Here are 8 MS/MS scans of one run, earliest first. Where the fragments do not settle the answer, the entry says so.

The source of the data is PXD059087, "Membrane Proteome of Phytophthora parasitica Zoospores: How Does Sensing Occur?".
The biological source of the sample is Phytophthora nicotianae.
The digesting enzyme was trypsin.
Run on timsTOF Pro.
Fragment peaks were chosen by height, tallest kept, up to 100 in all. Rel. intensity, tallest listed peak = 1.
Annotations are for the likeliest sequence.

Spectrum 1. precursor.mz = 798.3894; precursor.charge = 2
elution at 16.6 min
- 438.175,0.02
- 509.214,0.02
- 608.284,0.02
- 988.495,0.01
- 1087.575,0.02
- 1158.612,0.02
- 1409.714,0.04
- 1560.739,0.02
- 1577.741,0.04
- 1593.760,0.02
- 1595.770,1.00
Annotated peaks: 988.50 y9 | 1087.58 y10 +V | 1158.61 y11 +A | 1409.71 y13 +HN | 438.18 b4 | 509.21 b5 +A | 608.28 b6 +V | 1595.77 p
Best candidate: GEHNAVEDANLDLAK (90%)

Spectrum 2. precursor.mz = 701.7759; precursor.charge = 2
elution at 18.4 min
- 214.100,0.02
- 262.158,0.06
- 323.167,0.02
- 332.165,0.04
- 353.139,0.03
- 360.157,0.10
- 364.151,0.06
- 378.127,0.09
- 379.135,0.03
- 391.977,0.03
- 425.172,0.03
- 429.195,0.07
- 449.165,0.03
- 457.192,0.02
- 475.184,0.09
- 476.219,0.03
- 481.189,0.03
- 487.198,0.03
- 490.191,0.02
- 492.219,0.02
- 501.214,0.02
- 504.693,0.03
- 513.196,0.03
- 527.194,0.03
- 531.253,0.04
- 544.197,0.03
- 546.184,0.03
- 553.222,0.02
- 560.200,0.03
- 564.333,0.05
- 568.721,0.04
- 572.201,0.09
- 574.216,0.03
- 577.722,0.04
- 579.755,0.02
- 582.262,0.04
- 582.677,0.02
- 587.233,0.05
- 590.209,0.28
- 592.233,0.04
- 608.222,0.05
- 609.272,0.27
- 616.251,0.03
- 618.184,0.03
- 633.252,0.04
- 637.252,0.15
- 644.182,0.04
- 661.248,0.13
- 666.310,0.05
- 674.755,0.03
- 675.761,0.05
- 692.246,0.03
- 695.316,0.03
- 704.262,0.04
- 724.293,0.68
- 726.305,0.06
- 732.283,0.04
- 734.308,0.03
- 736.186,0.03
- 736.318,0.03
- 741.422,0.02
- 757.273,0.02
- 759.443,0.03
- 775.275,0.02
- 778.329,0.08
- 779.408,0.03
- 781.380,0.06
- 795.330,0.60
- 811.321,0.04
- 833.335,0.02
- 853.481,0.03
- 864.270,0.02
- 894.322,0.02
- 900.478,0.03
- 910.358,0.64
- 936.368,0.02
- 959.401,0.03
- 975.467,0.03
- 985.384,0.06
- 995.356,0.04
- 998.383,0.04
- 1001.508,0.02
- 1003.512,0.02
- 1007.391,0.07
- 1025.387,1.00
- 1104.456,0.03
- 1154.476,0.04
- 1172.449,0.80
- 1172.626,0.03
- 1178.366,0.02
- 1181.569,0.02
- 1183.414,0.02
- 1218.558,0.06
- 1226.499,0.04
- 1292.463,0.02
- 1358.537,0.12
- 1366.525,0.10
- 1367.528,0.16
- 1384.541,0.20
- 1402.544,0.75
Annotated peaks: 724.29 y5 | 795.33 y6 +A | 910.36 y7 +D | 1025.39 y8 +D | 513.20 y8^2 | 1172.45 y9 +F | 637.25 y10^2 +T | 608.22 b5 | 592.23 y4-NH3 | 577.72 y9-H2O^2 | 360.16 b3-H2O | 475.18 b4-H2O | 590.21 b5-H2O | 661.25 b6-H2O | 1402.54 p | 364.15 int TFD | 449.17 int FDDA
Best candidate: ETFDDADW(+31.99)ESR (85%)

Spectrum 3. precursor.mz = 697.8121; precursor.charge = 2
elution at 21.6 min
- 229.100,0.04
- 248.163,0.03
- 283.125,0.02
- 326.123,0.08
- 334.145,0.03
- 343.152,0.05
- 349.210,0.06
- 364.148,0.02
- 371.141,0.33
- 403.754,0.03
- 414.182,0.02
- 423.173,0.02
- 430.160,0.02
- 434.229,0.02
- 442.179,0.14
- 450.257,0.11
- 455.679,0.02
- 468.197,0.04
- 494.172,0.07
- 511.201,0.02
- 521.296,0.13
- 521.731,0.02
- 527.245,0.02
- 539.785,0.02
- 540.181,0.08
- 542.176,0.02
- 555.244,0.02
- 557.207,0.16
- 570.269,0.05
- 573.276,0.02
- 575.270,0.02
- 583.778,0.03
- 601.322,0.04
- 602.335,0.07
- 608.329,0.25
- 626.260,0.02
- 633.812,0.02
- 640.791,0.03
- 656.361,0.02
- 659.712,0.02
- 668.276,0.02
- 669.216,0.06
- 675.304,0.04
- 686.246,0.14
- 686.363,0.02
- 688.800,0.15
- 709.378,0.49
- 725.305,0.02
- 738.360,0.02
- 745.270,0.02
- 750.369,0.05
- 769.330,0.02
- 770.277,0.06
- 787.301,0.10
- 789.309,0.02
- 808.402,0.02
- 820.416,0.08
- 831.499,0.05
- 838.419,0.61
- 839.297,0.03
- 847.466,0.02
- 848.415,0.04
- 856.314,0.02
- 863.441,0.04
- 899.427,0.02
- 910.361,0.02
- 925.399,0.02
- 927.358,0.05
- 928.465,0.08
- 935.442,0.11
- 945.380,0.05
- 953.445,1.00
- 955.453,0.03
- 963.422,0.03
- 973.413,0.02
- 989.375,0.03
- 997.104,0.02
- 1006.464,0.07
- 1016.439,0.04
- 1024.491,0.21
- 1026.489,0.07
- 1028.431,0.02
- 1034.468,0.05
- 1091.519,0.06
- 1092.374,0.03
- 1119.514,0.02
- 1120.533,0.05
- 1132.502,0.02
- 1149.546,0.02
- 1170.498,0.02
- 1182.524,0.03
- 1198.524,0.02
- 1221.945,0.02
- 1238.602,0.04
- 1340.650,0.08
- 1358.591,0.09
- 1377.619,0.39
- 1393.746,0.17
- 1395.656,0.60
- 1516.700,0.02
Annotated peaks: 248.16 y2 +TK | 349.21 y3 +T | 450.26 y4 +T | 521.30 y5 +A | 608.33 y6 +S | 709.38 y7 +T | 838.42 y8 +E | 953.45 y9 +D | 1024.49 y10 +A | 371.14 b3 +C(+39.99)LN | 442.18 b4 +A | 557.21 b5 +D | 686.25 b6 +E | 787.30 b7 +T | 945.38 b9 +SA | 820.42 y8-H2O | 935.44 y9-H2O | 1006.46 y10-H2O | 1120.53 y11-H2O | 540.18 b5-NH3 | 669.22 b6-NH3 | 770.28 b7-NH3 | 856.31 b8-H2O | 927.36 b9-H2O | 229.10 a2 | 343.15 a3 | 414.18 a4 | 688.80 p-H2O^2 | 430.16 int NADE
Best candidate: C(+39.99)LNADETSATTTK (70%)

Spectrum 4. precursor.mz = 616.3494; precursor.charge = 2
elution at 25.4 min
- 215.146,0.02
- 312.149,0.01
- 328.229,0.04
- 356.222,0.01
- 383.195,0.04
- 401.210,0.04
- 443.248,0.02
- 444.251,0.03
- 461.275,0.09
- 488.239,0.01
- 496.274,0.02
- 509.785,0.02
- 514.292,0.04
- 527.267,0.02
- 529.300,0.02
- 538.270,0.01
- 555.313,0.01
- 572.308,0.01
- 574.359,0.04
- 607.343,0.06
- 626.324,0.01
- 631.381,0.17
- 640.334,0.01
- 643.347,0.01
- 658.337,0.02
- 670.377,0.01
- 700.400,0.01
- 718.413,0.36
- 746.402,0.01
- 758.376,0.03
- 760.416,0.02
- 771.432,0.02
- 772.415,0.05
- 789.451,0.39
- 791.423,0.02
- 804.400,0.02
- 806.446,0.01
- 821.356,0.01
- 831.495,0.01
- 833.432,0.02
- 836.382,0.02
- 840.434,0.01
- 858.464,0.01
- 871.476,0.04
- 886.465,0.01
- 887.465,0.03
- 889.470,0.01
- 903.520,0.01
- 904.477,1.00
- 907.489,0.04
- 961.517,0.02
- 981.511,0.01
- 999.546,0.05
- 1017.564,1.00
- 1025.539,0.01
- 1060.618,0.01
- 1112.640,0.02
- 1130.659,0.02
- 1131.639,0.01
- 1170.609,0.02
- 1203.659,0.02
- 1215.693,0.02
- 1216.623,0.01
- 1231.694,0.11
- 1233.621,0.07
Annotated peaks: 461.28 y4 | 574.36 y5 +I | 631.38 y6 +G | 718.41 y7 +S | 789.45 y8 +A | 904.48 y9 +D | 1017.56 y10 +I | 1130.66 y11 +L | 328.23 b3 +TLI | 443.25 b4 +D | 514.29 b5 +A | 658.34 b7 +SG | 771.43 b8 +I | 858.46 b9 +S | 444.25 y4-NH3 | 700.40 y7-H2O | 772.42 y8-NH3 | 886.47 y9-H2O | 887.47 y9-NH3 | 999.55 y10-H2O | 1112.64 y11-H2O | 496.27 b5-H2O | 640.33 b7-H2O | 607.34 p-H2O^2 | 1231.69 p
Best candidate: TLIDASGISQVK (99%)

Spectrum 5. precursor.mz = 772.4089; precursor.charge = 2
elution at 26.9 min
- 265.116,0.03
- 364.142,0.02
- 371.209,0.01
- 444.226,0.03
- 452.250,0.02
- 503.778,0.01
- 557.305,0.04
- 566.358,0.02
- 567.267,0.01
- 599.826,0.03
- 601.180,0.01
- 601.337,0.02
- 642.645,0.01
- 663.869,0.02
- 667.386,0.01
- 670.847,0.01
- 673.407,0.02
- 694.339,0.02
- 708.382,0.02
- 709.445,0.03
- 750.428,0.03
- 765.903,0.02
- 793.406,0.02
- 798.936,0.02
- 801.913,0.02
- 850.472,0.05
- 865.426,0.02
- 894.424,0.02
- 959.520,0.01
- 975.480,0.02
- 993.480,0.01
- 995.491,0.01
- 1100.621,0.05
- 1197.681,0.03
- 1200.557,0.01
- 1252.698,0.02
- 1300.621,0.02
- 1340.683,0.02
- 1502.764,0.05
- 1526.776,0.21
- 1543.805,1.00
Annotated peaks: 452.25 y4 | 850.47 y8 | 1100.62 y10 +LH | 1197.68 y11 +P | 694.34 b6 | 793.41 b7 +V | 993.48 b9 +AE | 1340.68 b12 +VFT | 670.85 b12^2 | 975.48 b9-H2O | 1543.81 p
Best candidate: MSQPLHVAEVFTGK (90%)

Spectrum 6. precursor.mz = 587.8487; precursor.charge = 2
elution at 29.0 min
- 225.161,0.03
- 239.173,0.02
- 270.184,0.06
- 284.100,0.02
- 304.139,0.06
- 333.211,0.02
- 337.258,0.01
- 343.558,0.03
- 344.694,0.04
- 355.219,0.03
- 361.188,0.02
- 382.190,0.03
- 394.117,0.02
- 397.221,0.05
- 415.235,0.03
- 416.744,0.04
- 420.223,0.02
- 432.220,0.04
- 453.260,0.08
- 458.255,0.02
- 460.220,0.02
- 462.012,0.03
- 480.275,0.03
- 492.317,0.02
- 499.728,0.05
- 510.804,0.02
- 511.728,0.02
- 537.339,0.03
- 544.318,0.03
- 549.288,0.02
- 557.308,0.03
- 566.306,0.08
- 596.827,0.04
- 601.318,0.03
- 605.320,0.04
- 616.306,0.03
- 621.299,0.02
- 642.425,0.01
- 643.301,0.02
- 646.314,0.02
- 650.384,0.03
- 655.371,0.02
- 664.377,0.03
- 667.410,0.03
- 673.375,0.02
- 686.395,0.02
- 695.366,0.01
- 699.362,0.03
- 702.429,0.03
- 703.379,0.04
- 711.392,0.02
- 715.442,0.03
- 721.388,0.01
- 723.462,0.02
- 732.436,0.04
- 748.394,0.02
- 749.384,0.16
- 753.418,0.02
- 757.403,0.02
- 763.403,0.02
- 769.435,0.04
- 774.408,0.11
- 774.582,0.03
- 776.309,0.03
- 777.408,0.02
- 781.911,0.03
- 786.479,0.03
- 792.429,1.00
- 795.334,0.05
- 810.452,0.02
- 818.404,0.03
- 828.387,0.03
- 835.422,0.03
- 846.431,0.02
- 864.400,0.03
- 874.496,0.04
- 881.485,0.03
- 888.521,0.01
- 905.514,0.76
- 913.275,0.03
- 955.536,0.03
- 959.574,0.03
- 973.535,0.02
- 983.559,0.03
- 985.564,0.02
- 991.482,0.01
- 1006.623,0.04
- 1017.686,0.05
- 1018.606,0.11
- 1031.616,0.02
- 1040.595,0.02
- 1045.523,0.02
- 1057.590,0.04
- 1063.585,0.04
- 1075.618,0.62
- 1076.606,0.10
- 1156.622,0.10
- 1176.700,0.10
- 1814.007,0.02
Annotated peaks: 333.21 y3 +VSK | 480.28 y4 +F | 721.39 y7 +TT(-18.01)G | 792.43 y8 +A | 905.51 y9 +I | 453.26 y9^2 | 1018.61 y10 +L | 1075.62 y11 +G | 270.18 b3 +VGL | 703.38 y7-H2O | 774.41 y8-H2O | 1057.59 y11-H2O | 537.34 b6-H2O
Best candidate: VGLIATT(-18.01)GFVSK (45%); or VGLIAT(-18.01)TGFVSK (40%)
These differ only in where the modification sits.

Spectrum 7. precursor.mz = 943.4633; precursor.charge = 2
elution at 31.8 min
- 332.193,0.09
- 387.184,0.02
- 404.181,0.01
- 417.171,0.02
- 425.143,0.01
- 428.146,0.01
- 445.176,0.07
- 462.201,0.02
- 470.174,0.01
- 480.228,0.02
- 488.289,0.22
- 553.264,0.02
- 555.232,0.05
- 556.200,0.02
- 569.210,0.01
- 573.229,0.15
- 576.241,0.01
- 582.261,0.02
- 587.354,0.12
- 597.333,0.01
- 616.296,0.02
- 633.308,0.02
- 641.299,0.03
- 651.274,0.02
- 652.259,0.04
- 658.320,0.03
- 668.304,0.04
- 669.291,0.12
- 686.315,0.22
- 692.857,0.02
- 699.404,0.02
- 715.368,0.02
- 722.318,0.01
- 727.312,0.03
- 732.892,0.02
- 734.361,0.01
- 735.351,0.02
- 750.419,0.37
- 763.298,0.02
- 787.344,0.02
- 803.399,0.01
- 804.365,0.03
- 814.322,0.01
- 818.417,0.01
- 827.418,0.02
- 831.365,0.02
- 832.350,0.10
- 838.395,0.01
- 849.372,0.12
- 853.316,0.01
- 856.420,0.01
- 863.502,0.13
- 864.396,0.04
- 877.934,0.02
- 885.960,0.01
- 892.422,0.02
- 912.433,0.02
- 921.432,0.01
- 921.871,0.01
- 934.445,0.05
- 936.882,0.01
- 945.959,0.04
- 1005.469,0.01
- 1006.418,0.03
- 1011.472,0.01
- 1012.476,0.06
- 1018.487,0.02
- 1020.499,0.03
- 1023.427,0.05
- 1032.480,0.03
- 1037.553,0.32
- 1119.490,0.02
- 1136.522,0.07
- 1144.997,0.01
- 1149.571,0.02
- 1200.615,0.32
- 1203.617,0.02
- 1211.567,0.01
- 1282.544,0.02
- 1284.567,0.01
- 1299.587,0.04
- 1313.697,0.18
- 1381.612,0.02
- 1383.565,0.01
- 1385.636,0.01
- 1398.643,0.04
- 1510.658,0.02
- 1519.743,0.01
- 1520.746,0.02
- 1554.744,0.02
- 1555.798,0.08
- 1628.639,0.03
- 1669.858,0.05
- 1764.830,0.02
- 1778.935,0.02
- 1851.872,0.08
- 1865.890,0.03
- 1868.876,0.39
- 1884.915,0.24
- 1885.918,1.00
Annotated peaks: 332.19 y3 +GQK | 488.29 y5 +GV | 587.35 y6 +V | 750.42 y7 +Y | 863.50 y8 +I | 1037.55 y9 +C(+71.04) | 1200.62 y10 +Y | 1313.70 y11 +L | 1555.80 y13 +NQ | 1669.86 y14 +N | 885.96 y15^2 +T | 445.18 b4 | 573.23 b5 +Q | 686.32 b6 +L | 849.37 b7 +Y | 1023.43 b8 +C(+71.04) | 1136.52 b9 +I | 1299.59 b10 +Y | 1398.64 b11 +V | 1554.74 b13 +GV | 428.15 b4-NH3 | 556.20 b5-NH3 | 668.30 b6-H2O | 669.29 b6-NH3 | 831.37 b7-H2O | 832.35 b7-NH3 | 1006.42 b8-NH3 | 1119.49 b9-NH3 | 1282.54 b10-NH3 | 1381.61 b11-NH3 | 658.32 a6 | 934.45 p-H2O^2 | 1885.92 p
Best candidate: DTNNQLYC(+71.04)IYVGVGQK (90%)

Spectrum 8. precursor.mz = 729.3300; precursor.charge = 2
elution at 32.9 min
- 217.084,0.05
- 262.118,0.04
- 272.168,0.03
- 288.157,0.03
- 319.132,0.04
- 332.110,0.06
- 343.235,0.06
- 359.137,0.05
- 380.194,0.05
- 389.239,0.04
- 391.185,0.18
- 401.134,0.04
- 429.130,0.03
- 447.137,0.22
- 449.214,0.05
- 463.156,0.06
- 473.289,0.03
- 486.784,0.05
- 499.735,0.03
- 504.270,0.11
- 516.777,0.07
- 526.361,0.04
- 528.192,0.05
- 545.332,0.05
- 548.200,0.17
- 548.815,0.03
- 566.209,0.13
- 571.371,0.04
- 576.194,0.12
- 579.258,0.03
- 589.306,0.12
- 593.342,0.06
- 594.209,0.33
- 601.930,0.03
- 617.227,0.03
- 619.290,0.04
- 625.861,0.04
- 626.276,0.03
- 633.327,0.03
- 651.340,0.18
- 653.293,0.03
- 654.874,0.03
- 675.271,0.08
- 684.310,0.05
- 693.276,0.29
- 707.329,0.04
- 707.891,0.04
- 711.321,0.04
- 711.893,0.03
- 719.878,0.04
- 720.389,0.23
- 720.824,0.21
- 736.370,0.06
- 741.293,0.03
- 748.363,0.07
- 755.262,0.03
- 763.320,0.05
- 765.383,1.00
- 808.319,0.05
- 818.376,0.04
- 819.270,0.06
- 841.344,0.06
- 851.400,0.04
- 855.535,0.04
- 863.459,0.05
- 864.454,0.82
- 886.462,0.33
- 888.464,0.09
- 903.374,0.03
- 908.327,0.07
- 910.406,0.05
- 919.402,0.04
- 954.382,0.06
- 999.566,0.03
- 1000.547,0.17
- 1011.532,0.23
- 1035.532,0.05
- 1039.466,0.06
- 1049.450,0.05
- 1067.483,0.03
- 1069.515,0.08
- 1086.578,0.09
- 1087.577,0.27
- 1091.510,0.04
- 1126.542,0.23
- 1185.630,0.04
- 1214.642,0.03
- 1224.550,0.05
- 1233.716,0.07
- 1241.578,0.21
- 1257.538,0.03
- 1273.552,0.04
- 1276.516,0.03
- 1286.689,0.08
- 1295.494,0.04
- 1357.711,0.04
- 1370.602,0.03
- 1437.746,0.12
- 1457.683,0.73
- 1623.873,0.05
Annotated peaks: 391.19 y3 +N(+0.98)EK | 504.27 y4 +L | 651.34 y5 +F | 765.38 y6 +N | 864.45 y7 +V | 1011.53 y8 +F | 1126.54 y9 +D | 1241.58 y10 +D | 1370.60 y11 +E | 217.08 b2 +SE | 332.11 b3 +D | 447.14 b4 +D | 594.21 b5 +F | 693.28 b6 +V | 954.38 b8 +NF | 1067.48 b9 +L | 633.33 y5-H2O | 748.36 y6-NH3 | 1224.55 y10-NH3 | 429.13 b4-H2O | 576.19 b5-H2O | 675.27 b6-H2O | 1049.45 b9-H2O | 566.21 a5 | 720.82 p-NH3^2 | 262.12 int NF
Best candidate: SEDDFVNFLN(+0.98)EK (95%)